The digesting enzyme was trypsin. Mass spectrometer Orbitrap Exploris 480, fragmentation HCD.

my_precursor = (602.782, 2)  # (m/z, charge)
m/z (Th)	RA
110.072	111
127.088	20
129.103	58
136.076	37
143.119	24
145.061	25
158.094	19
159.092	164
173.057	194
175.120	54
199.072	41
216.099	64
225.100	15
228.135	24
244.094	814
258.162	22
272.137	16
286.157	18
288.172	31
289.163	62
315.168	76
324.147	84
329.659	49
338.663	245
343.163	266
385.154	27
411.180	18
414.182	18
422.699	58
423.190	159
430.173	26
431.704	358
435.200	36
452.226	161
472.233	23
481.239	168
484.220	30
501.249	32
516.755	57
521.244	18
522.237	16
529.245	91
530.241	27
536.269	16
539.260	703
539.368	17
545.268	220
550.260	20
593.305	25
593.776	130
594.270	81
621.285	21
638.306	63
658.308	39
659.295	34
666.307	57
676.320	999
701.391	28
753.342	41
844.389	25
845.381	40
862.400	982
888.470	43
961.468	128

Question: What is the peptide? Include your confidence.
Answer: DGAVWHSYGGR
Match probability: 99%

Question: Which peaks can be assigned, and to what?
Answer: imm H at 110.072, imm Y at 136.076, a2 at 145.061, y1-NH3 at 158.094, imm W at 159.092, b2 at 173.057, y1 at 175.120, a3 at 216.099, internal HS at 225.100, internal GAV at 228.135, b3 at 244.094, internal VW-CO at 258.162, y3-NH3 at 272.137, internal VW at 286.157, y3 at 289.163, a4 at 315.168, internal WH at 324.147, y6-H2O++ at 329.659, y6++ at 338.663, b4 at 343.163, internal WHS at 411.180, y7-H2O++ at 422.699, y7-NH3++ at 423.190, y7++ at 431.704, y4-NH3 at 435.200, y4 at 452.226, y8-H2O++ at 472.233, y8++ at 481.239, a5 at 501.249, y9++ at 516.755, y5-H2O at 521.244, y5-NH3 at 522.237, b5 at 529.245, y5 at 539.260, y10++ at 545.268, p-H2O++ at 593.776, p-NH3++ at 594.270, a6 at 638.306, y6-H2O at 658.308, y6-NH3 at 659.295, b6 at 666.307, y6 at 676.320, b7 at 753.342, y7-H2O at 844.389, y7-NH3 at 845.381, y7 at 862.400, y8 at 961.468

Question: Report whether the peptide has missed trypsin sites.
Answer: No site was missed.

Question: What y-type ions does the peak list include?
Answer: y1, y3, y4, y5, y6, y7, y8, y9 and y10.

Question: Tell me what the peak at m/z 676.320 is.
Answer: Identity of m/z 676.320: y6 - the last 6 residues (HSYGGR), charge 1+.